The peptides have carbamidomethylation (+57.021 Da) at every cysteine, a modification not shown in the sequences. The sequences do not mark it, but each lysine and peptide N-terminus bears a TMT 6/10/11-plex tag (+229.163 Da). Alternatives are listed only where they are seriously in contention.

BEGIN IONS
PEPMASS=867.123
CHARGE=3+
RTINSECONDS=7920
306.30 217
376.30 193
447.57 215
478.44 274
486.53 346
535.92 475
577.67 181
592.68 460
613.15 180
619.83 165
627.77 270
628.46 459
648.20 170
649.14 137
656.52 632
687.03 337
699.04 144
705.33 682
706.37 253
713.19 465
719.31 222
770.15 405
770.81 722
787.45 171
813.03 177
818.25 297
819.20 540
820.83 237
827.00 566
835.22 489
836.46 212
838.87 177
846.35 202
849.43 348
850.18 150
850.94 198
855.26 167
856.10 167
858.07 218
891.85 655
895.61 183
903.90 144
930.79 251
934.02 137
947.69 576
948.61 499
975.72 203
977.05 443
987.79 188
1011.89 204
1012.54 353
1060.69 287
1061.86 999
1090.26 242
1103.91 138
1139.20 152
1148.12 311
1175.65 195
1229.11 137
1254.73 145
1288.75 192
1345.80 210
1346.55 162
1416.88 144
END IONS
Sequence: AAHYQGNVLAGLDLELGAVGDMR
Chance of being right: 0.99
Modified residues: only the fixed ones
Chemical formula: C110[13C]4H184N31[15N]O35S
Matched intensity: 49%
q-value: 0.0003
Organism: Paratrimastix pyriformis
Fragment assignments:
ion	m/z
y2	306.30
y4	478.44
y7	705.33
y9	947.69
y10	1060.69
y11	1175.65
y12	1288.75
y13	1345.80
y14	1416.88
b7(2+)	486.53
b8(2+)	535.92
b9(2+)	592.68
b10	1254.73
b11(2+)	656.52
b12(2+)	713.19
b13(2+)	770.81
b14(2+)	827.00
b15(2+)	891.85
b18(2+)	1012.54
b19(2+)	1061.86
b20(2+)	1090.26
b14-H2O(2+) or y8	818.25
y7+i	706.37

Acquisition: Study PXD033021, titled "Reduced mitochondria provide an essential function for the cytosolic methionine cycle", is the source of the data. The sample was obtained from Paratrimastix pyriformis. Sample conditions: material: cells; tmt channels: differential centrifugation subcellular fractions (LOPIT). Protein cleavage by trypsin. The measurements used Orbitrap Fusion as the mass spectrometer and CID for fragmentation. Fragments were measured at unit resolution, so match them within 0.5 m/z.